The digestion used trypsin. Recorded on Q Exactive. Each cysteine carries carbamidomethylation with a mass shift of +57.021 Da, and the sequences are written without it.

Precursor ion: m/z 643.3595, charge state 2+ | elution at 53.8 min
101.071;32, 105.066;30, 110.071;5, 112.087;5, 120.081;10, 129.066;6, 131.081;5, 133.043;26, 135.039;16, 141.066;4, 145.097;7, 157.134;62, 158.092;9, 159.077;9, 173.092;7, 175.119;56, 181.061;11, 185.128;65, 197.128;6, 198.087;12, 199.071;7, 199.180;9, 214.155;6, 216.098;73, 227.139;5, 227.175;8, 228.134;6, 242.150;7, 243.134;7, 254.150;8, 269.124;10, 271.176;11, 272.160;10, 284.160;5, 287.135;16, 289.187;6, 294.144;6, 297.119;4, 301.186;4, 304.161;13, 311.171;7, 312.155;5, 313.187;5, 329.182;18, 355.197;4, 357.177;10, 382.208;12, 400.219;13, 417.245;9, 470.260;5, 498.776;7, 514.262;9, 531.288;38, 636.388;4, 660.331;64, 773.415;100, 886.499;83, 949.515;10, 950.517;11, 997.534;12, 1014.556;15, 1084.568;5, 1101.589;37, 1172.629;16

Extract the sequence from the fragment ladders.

The precursor ion (m/z 643.3595, charge 2+) has a neutral mass of 1284.704 Da.

The y-ion series, read from the C-terminus, with a start of 19.018 (water plus a proton):
y1 175.119: +156.101 = R
y2 304.161: +129.042 = E
y3 417.245: +113.084 = L/I
y4 531.288: +114.043 = N
y5 660.331: +129.043 = E
y6 773.415: +113.084 = L/I
y7 886.499: +113.084 = L/I
y8 1014.556: +128.057 = Q
y9 1101.589: +87.033 = S
y10 1172.629: +71.040 = A
From the end of the y ladder to the whole peptide (MH+): 113.08 = L/I

b-ion series, N-terminus onward, starting at 1.007 (a proton):
b2 185.128: +184.121 = possibly A + L/I
b3 272.160: +87.032 = S
b4 400.219: +128.059 = Q

Assigned peptide LASQLLENLER, theoretical mass 1284.704 Da. The ladders do not distinguish L from I.

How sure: 99%
Fragment annotation:
- 175.119: y(1)
- 304.161: y(2)
- 417.245: y(3)
- 531.288: y(4)
- 660.331: y(5)
- 773.415: y(6)
- 886.499: y(7)
- 1014.556: y(8)
- 1101.589: y(9)
- 1172.629: y(10)
- 185.128: b(2)
- 272.160: b(3)
- 400.219: b(4)
- 158.092: y(1)-NH3
- 287.135: y(2)-NH3
- 514.262: y(4)-NH3
- 997.534: y(8)-NH3
- 498.776: y(8)-H2O²⁺
- 1084.568: y(9)-NH3
- 254.150: b(3)-H2O
- 382.208: b(4)-H2O
- 157.134: a(2)
- 131.081: AS-CO internal
- 141.066: AS-H2O internal
- 159.077: AS internal
- 198.087: SQ-H2O internal
- 199.180: LL-CO internal
- 214.155: QL-CO internal
- 216.098: SQ internal
- 227.175: LL internal
- 228.134: NL internal
- 242.150: QL internal
- 243.134: LE internal
- 311.171: SQL-H2O internal
- 329.182: SQL internal
- 357.177: LEN internal
- 470.260: LLEN internal
- 101.071: Imm-Q
- 112.087: Imm-R-NH3